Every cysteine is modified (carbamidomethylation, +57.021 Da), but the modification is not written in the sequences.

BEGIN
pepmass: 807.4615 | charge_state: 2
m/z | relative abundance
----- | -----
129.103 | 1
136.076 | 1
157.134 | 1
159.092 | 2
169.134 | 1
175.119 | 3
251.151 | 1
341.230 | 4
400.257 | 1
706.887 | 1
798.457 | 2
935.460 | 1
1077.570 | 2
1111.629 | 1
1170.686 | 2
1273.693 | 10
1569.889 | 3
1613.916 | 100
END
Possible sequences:
- ALRPVSLTSWLNTR 0.90
Chemical formula: C72H120N22O20 | Error: +2.2 ppm | Intensity explained: 91% | Cleavages seen: 4 of 13 | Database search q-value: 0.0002 | Source protein: Secreted protein (SRIMR7_38475, A0ABY3ZCP7) | Position in protein: 107-120 | Organism: Streptomyces rimosus
Ion assignments:
1613.916  p
1273.693  y(11)
341.230  b(3)
175.119  y(1)
1077.570  y(9)
159.092  immonium W
798.457  p-H2O++
1111.629  b(10)
157.134  a(2)
706.887  y(12)-NH3++

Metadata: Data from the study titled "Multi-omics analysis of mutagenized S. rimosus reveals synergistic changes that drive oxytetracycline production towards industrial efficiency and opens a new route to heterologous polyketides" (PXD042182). Sample organism: Streptomyces rimosus subsp. rimosus. The sample: material: cells. The digest was prepared with trypsin. Mass spectrometer: Q Exactive HF. The peak lists were processed by MaxQuant, which moves fragments of known charge to their 1+ m/z.